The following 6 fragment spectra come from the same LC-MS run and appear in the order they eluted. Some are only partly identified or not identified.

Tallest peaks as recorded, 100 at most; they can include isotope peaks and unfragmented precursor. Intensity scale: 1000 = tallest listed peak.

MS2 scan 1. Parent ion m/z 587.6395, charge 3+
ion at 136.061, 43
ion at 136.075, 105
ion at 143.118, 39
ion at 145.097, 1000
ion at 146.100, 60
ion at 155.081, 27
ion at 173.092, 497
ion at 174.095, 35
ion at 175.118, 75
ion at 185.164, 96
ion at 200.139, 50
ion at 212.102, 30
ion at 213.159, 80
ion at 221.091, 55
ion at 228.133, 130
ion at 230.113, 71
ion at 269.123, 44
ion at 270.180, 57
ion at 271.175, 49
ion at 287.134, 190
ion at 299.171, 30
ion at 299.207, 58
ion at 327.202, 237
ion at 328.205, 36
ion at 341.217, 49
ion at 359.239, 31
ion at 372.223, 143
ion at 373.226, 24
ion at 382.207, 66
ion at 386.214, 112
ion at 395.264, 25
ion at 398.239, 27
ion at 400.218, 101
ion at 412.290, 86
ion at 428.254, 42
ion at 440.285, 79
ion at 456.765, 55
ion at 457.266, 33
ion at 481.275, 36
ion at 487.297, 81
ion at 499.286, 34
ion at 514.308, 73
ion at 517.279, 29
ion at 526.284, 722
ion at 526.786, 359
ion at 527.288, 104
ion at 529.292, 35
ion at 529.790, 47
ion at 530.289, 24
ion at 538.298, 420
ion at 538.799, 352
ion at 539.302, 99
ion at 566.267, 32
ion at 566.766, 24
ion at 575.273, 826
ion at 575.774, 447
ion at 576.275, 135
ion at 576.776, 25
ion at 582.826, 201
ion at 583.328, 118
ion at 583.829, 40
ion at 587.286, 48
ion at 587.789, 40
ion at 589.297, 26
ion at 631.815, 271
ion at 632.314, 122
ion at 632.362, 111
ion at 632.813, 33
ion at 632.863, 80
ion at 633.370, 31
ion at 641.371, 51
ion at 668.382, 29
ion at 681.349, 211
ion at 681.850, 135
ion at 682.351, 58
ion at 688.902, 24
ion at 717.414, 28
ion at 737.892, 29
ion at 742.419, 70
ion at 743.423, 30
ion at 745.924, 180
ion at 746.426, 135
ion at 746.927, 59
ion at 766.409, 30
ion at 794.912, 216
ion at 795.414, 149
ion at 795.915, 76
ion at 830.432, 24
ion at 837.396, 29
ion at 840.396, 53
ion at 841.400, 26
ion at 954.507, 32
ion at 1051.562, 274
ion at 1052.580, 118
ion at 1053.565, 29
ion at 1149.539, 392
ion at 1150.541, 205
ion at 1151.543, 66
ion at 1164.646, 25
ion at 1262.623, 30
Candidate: GIDVLIADTAGRLHT(ph)K via the M+1 peak
P(correct): 25%
Runners-up: GIDVLIADT(ph)AGRLHTK via the M+1 peak (5%)
Ion assignments (best match): a2 at 143.118, int. TAG-H2O at 212.102, int. TAG at 230.113, int. TAGR at 386.214, y10-H3PO4^2+ at 526.284, y10-H3PO4^2+ M+1 at 526.786, y10-H3PO4^2+ M+2 at 527.288, y10-H2O^2+ at 566.267, y10-H2O^2+ M+1 at 566.766, y10^2+ at 575.273, y10^2+ M+1 at 575.774, y10^2+ M+2 at 576.275, y10^2+ M+3 at 576.776, b12-H2O^2+ at 582.826, b12-H2O^2+ M+1 at 583.328, b12-H2O^2+ M+2 at 583.829, y11^2+ at 631.815, y11^2+ M+1 at 632.314, y11^2+ M+2 at 632.813, y13-H3PO4^2+ at 688.902, y13^2+ at 737.892, y10-H3PO4 at 1051.562, y10 at 1149.539, y10 M+1 at 1150.541, y10 M+2 at 1151.543, y11 at 1262.623

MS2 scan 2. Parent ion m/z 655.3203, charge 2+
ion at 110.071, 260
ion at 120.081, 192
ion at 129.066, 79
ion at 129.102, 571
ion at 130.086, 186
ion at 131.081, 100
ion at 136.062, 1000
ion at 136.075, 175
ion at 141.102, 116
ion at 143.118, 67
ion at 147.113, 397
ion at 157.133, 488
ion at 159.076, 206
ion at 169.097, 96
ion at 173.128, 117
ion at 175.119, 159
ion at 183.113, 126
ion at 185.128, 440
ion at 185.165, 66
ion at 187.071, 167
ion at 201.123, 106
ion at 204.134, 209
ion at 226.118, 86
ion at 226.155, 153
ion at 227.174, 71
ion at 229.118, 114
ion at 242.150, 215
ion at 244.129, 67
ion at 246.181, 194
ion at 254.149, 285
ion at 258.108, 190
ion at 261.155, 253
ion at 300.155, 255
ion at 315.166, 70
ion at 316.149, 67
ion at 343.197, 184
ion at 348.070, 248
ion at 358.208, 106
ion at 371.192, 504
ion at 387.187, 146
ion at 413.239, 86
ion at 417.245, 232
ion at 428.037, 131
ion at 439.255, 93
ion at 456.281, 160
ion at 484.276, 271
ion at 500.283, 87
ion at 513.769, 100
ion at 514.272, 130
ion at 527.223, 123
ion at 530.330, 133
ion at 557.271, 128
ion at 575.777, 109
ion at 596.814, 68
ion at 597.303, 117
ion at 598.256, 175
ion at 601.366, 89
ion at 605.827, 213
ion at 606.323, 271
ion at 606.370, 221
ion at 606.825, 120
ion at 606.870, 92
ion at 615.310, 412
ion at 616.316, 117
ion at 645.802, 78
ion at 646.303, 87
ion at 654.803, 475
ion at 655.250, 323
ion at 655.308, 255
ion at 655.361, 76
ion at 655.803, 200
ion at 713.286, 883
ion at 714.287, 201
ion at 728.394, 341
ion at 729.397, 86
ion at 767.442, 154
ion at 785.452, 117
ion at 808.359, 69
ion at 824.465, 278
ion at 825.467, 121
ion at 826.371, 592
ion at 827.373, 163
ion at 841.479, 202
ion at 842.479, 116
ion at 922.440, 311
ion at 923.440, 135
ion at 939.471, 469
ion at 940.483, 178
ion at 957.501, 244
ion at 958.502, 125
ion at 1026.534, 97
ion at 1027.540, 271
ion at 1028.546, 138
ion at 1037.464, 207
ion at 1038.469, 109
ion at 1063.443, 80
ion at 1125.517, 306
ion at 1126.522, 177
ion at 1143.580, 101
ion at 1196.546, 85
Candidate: ASIN(deam)GPS(ph)ALGVNK via the M+1 peak
P(correct): 90%
PTMs: deamidation on N4 and phosphorylation on S7
Bonds covered: 8 of 12
Ion assignments: y1-H2O at 129.102, y1-NH3 at 130.086, a2 at 131.081, y1 at 147.113, b2 at 159.076, int. ALG at 242.150, y2-NH3 at 244.129, b3-H2O at 254.149, y2 at 261.155, int. SIN(deam) at 316.149, y3-NH3 at 343.197, b4 at 387.187, y4 at 417.245, y5 at 530.330, y11^2+ at 575.777, y6 at 601.366, parent-H3PO4^2+ at 605.827, parent-H3PO4^2+ M+1 at 606.323, parent-H3PO4^2+ M+2 at 606.825, parent-H2O^2+ at 645.802, parent-NH3^2+ at 646.303, y8-H3PO4 at 767.442, y9-H3PO4 at 824.465, y9-H3PO4 M+1 at 825.467, y9 at 922.440, y9 M+1 at 923.440, y10 at 1037.464, y10 M+1 at 1038.469

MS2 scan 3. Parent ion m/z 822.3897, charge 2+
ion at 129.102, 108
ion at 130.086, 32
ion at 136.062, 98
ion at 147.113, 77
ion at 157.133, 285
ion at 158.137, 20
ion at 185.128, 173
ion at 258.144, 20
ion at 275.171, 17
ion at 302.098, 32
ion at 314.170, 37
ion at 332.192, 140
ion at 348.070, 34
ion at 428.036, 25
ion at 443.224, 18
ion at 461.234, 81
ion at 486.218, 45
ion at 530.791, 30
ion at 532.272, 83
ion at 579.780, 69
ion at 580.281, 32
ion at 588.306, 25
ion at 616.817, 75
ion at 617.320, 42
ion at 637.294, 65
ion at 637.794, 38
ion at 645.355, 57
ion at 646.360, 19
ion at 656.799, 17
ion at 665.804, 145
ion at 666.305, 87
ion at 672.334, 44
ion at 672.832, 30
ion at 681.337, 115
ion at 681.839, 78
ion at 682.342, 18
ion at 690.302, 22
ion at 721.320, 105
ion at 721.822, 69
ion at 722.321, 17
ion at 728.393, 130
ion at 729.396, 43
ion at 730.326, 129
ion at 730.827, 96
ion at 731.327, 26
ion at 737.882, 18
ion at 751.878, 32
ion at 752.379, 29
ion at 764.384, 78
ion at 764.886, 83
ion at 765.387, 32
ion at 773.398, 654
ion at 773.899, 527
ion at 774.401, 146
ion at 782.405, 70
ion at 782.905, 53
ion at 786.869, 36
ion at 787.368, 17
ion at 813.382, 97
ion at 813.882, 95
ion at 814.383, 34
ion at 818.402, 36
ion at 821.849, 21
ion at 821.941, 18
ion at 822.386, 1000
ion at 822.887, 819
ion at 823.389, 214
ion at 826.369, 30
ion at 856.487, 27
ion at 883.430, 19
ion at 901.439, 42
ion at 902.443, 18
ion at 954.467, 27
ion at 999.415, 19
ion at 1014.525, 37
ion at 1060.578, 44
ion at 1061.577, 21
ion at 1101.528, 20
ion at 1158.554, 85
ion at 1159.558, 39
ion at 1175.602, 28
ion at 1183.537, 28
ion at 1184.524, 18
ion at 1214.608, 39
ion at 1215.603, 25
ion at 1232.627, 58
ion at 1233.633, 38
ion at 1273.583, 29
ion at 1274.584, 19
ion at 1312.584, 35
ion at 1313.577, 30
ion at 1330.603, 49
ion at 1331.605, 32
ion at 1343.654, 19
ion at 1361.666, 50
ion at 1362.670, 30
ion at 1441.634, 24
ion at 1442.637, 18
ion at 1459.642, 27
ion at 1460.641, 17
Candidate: AIEGN(deam)GFKT(ph)LAEGQK
P(correct): 90%
PTMs: deamidation on N5 and phosphorylation on T9
Bonds covered: 14 of 14
Ion assignments: y1-H2O at 129.102, y1-NH3 at 130.086, y1 at 147.113, a2 at 157.133, a2 M+1 at 158.137, b2 at 185.128, y2-NH3 at 258.144, y2 at 275.171, int. EGN(deam) at 302.098, b3 at 314.170, y3 at 332.192, y4-H2O at 443.224, y4 at 461.234, b5 at 486.218, y10-H3PO4^2+ at 530.791, y5 at 532.272, y10^2+ at 579.780, y10^2+ M+1 at 580.281, y11-H3PO4^2+ at 588.306, y12-H3PO4^2+ at 616.817, y12-H3PO4^2+ M+1 at 617.320, y11^2+ at 637.294, y11^2+ M+1 at 637.794, y6 at 645.355, y6 M+1 at 646.360, b12^2+ at 656.799, y12^2+ at 665.804, y12^2+ M+1 at 666.305, y13-H3PO4^2+ at 681.337, y13-H3PO4^2+ M+1 at 681.839, y13-H3PO4^2+ M+2 at 682.342, b7 at 690.302, y13-H2O^2+ at 721.320, y13-H2O^2+ M+1 at 721.822, y13-H2O^2+ M+2 at 722.321, y7-H3PO4 at 728.393, y7-H3PO4 M+1 at 729.396, y13^2+ at 730.326, y13^2+ M+1 at 730.827, y13^2+ M+2 at 731.327, y14-H3PO4^2+ at 737.882, parent-H3PO4^2+ at 773.398, parent-H3PO4^2+ M+1 at 773.899, parent-H3PO4^2+ M+2 at 774.401, y14^2+ at 786.869, y14^2+ M+1 at 787.368, parent-H2O^2+ at 813.382, parent-H2O^2+ M+1 at 813.882, parent-H2O^2+ M+2 at 814.383, b8 at 818.402, parent^2+ at 822.386, parent^2+ M+1 at 822.887, parent^2+ M+2 at 823.389, y7 at 826.369, y8-H3PO4 at 856.487, b9-H3PO4 at 901.439, b9-H3PO4 M+1 at 902.443, y8 at 954.467, b9 at 999.415, b10-H3PO4 at 1014.525, y10-H3PO4 at 1060.578, y10-H3PO4 M+1 at 1061.577, y9 at 1101.528, y10 at 1158.554, y10 M+1 at 1159.558, y11-H3PO4 at 1175.602, b11 at 1183.537, b12-H3PO4 at 1214.608, b12-H3PO4 M+1 at 1215.603, y12-H3PO4 at 1232.627, y12-H3PO4 M+1 at 1233.633, y11 at 1273.583, y11 M+1 at 1274.584, b12 at 1312.584, b12 M+1 at 1313.577, y12 at 1330.603, y12 M+1 at 1331.605, y13-H3PO4 at 1361.666, y13-H3PO4 M+1 at 1362.670, y13-H2O at 1441.634, y13-H2O M+1 at 1442.637, y13 at 1459.642, y13 M+1 at 1460.641

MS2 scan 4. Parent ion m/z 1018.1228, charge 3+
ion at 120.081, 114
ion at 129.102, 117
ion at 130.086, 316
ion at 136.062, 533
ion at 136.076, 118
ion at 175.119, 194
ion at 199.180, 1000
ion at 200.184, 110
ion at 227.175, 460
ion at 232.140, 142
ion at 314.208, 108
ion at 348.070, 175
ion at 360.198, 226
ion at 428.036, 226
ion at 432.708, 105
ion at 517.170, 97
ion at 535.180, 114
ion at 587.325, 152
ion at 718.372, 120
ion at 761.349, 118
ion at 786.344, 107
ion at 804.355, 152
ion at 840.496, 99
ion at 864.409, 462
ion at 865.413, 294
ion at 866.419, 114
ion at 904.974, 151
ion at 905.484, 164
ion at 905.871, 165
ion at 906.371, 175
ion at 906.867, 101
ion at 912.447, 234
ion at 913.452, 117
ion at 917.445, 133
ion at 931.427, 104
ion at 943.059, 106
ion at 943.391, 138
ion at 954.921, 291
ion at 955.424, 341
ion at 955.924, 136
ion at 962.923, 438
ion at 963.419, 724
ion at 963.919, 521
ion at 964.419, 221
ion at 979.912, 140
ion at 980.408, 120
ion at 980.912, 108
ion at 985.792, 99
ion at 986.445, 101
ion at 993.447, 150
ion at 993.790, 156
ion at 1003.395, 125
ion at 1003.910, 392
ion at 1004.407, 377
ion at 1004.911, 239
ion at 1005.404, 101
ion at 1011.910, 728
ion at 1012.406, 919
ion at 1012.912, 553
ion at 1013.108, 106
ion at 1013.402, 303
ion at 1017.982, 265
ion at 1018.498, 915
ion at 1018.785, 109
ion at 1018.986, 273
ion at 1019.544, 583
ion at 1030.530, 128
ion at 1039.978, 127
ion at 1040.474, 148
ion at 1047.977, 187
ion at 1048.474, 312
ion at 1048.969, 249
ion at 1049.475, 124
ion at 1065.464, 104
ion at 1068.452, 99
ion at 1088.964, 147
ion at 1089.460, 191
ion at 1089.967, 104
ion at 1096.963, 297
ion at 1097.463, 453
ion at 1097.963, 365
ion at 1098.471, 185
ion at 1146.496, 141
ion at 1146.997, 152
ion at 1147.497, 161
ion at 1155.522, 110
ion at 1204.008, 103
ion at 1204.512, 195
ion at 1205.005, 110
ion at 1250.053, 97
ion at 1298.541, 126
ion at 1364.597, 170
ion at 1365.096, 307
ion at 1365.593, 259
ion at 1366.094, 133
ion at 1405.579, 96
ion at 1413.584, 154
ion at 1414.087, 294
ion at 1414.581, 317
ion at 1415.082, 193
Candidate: LISGSGMDVGLPDGQM(ox)GNS(ph)EVGHMNLGAGR
P(correct): 99%
PTMs: oxidation on M16 and phosphorylation on S19
Bonds covered: 14 of 29
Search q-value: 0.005
Ion assignments: y1 at 175.119, a2 at 199.180, a2 M+1 at 200.184, b2 at 227.175, y2 at 232.140, b3 at 314.208, y4 at 360.198, y6 at 587.325, y7 at 718.372, b8 at 761.349, y17^2+ at 905.871, y17^2+ M+1 at 906.371, y17^2+ M+2 at 906.867, y9 at 912.447, y9 M+1 at 913.452, b10 at 917.445, y19-H3PO4^2+ at 962.923, y19-H3PO4^2+ M+1 at 963.419, y19-H3PO4^2+ M+2 at 963.919, y19-H3PO4^2+ M+3 at 964.419, y19-CH4SO^2+ at 979.912, y19-CH4SO^2+ M+1 at 980.408, y19-CH4SO^2+ M+2 at 980.912, y19-NH3^2+ at 1003.395, y19^2+ at 1011.910, y19^2+ M+1 at 1012.406, y19^2+ M+2 at 1012.912, b11 at 1030.530, y21-H3PO4^2+ at 1047.977, y21-H3PO4^2+ M+1 at 1048.474, y21-H3PO4^2+ M+2 at 1048.969, y21-H3PO4^2+ M+3 at 1049.475, y20^2+ at 1068.452, y21^2+ at 1096.963, y21^2+ M+1 at 1097.463, y21^2+ M+2 at 1097.963, y21^2+ M+3 at 1098.471, y22^2+ at 1146.496, y22^2+ M+1 at 1146.997, y22^2+ M+2 at 1147.497, y23^2+ at 1204.008, y23^2+ M+1 at 1204.512, y23^2+ M+2 at 1205.005, y28-H3PO4^2+ at 1364.597, y28-H3PO4^2+ M+1 at 1365.096, y28-H3PO4^2+ M+2 at 1365.593, y28-H3PO4^2+ M+3 at 1366.094, y28^2+ at 1413.584, y28^2+ M+1 at 1414.087, y28^2+ M+2 at 1414.581, y28^2+ M+3 at 1415.082

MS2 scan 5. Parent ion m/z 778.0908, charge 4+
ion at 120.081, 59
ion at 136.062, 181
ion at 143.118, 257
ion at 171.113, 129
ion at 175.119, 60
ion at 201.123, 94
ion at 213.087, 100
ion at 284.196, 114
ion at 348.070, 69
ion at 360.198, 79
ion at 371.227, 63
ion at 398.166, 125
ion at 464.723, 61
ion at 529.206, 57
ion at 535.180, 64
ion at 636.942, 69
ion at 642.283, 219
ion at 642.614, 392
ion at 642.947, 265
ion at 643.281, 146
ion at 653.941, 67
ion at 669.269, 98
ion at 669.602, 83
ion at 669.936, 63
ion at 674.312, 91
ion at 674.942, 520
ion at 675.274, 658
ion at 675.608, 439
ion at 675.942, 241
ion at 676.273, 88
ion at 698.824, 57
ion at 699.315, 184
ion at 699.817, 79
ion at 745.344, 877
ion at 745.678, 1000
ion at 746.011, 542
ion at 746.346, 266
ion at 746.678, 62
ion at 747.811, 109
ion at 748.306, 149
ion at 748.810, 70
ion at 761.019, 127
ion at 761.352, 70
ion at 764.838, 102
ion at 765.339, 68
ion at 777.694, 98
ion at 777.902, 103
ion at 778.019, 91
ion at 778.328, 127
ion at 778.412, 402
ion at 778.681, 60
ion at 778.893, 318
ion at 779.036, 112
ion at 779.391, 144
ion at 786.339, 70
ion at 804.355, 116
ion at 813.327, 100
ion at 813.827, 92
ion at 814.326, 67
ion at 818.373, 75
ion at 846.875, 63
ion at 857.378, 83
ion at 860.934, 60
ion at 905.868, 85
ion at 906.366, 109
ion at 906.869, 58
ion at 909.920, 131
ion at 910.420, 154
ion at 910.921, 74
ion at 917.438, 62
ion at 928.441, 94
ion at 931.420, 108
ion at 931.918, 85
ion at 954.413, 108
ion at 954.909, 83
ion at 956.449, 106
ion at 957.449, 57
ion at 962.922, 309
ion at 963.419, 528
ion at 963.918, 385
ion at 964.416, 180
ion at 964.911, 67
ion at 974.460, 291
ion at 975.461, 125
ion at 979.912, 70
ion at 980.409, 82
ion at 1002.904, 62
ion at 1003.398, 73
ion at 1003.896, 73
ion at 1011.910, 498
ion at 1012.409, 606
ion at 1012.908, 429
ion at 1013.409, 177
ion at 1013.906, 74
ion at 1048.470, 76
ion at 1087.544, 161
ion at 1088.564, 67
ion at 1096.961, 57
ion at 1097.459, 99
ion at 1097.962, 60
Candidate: GLISGSGMDVGLPDGQMGNS(ph)EVGHM(ox)NLGAGR
P(correct): 99%
PTMs: phosphorylation on S20 and oxidation on M25
Bonds covered: 13 of 30
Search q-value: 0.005
Ion assignments: a2 at 143.118, b2 at 171.113, y1 at 175.119, b3 at 284.196, y4 at 360.198, b4 at 371.227, int. PDGQ at 398.166, y9^2+ at 464.723, int. PDGQM at 529.206, y19^3+ at 674.942, y19^3+ M+1 at 675.274, y19^3+ M+2 at 675.608, y19^3+ M+3 at 675.942, y14-H3PO4^2+ at 698.824, y14^2+ at 747.811, y14^2+ M+1 at 748.306, y14^2+ M+2 at 748.810, y15^2+ at 813.327, y15^2+ M+1 at 813.827, y15^2+ M+2 at 814.326, b9 at 818.373, y17^2+ at 905.868, y17^2+ M+1 at 906.366, y17^2+ M+2 at 906.869, b10 at 917.438, y9 at 928.441, b11-H2O at 956.449, b11-H2O M+1 at 957.449, y19-H3PO4^2+ at 962.922, y19-H3PO4^2+ M+1 at 963.419, y19-H3PO4^2+ M+2 at 963.918, y19-H3PO4^2+ M+3 at 964.416, b11 at 974.460, b11 M+1 at 975.461, y19-CH4SO^2+ at 979.912, y19-CH4SO^2+ M+1 at 980.409, y19-H2O^2+ at 1002.904, y19-H2O^2+ M+1 at 1003.398, y19-H2O^2+ M+2 at 1003.896, y19^2+ at 1011.910, y19^2+ M+1 at 1012.409, y19^2+ M+2 at 1012.908, y19^2+ M+3 at 1013.409, b12 at 1087.544, y21^2+ at 1096.961, y21^2+ M+1 at 1097.459, y21^2+ M+2 at 1097.962

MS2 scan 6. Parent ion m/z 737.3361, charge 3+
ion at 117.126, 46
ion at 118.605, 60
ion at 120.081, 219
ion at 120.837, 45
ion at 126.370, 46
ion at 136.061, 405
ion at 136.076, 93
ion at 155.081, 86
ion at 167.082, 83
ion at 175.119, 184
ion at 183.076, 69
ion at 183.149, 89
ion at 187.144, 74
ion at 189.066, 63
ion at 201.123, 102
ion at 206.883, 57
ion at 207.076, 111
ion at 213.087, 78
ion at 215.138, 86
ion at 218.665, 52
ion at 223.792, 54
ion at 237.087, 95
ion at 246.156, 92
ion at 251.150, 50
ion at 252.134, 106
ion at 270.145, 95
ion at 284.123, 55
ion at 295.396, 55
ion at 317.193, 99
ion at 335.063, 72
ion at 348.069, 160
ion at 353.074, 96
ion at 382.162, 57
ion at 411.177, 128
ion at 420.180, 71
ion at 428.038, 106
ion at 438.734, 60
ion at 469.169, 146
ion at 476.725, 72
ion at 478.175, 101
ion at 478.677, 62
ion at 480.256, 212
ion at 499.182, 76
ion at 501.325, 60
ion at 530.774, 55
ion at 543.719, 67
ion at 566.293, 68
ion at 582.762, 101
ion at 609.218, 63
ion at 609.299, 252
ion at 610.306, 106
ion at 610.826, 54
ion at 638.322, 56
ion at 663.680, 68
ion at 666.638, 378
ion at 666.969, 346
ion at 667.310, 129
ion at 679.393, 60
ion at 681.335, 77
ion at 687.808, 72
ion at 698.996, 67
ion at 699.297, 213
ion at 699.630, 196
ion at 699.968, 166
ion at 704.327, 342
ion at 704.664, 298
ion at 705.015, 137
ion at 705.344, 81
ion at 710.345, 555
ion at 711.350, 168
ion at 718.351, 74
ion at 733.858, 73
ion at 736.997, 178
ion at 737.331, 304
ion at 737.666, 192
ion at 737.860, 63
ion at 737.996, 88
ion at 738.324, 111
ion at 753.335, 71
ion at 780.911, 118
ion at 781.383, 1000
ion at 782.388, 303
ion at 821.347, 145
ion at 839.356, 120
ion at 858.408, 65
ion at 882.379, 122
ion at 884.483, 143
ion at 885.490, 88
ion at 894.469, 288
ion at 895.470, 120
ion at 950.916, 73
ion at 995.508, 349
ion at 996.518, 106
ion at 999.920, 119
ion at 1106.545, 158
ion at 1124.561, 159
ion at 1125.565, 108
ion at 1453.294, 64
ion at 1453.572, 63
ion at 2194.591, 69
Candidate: MS(ph)AFDPATALETLATEYAAR via the M+1 peak
P(correct): 50%
Runners-up: MSAFDPAT(ph)ALETLATEYAAR via the M+1 peak (45%)
Ion assignments (best match): imm. F at 120.081, imm. Y at 136.076, y1 at 175.119, y2 at 246.156, int. PAT-H2O at 252.134, int. PAT at 270.145, int. DPA at 284.123, y3 at 317.193, y8-H2O^2+ at 438.734, y4 at 480.256, y5 at 609.299, y5 M+1 at 610.306, y6 at 710.345, y6 M+1 at 711.350, parent^3+ at 736.997, parent^3+ M+1 at 737.331, parent^3+ M+2 at 737.666, parent^3+ M+3 at 737.996, y7 at 781.383, y7 M+1 at 782.388, y8 at 894.469, y8 M+1 at 895.470, y9 at 995.508, y9 M+1 at 996.518, y10-H2O at 1106.545, y10 at 1124.561, y10 M+1 at 1125.565

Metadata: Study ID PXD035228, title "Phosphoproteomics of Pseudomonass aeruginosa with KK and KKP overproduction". Sample species: Pseudomonas aeruginosa PAO1. LB cultures with L-arabinose induction; urea lysis, trypsin digestion, reduction/alkylation, phosphopeptide enrichment; nano-LC (EASY-nLC 1000, 15 cm C18) with data-dependent MS/MS on Q Exactive Plus/HF; MaxQuant search. The sample: strain: PAO1; genotype: overexpression of pfkA-pfkB-pfpC (KKP) from pHERD20T; treatment: L-arabinose induction; medium: LB with ampicillin. Proteolytic enzyme: trypsin. MS2 spectra: HCD, acquired on Q Exactive HF.